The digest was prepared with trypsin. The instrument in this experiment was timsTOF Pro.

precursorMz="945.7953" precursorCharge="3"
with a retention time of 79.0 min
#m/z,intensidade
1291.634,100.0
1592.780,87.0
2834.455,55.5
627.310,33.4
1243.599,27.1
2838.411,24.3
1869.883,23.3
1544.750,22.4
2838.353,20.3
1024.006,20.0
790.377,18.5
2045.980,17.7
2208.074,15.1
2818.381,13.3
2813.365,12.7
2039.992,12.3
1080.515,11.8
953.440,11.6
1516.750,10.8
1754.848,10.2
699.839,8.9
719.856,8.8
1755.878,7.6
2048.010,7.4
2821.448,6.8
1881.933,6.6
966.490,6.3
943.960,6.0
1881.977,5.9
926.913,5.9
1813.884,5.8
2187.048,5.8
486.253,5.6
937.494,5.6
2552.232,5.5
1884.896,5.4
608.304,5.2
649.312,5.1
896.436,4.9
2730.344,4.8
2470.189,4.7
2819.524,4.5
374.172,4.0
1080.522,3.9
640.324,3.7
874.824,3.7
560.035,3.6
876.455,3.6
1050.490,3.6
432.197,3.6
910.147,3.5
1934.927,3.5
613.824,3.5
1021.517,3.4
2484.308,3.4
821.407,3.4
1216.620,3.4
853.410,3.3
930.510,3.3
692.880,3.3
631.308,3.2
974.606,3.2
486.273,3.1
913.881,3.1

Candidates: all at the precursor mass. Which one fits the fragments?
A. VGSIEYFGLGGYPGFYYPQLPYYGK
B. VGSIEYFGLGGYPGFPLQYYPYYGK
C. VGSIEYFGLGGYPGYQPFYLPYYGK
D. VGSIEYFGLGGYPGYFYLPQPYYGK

B, that is, VGSIEYFGLGGYPGFPLQYYPYYGK. Matching b and y ions: 14 for A, 17 for B, 12 for C and 12 for D.

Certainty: high
Peak assignments:
b5 486.253
int(FPLQ) 486.273
y5 627.310
b6-H2O 631.308
b6 649.312
y11++ 719.856
y6 790.377
b8 853.410
y7 953.440
b9 966.490
b11 1080.522
b12 1243.599
y10 1291.634
a15 1516.750
b15 1544.750
y13 1592.780
y16 1869.883
y18 2039.992
b19 2045.980
y19 2187.048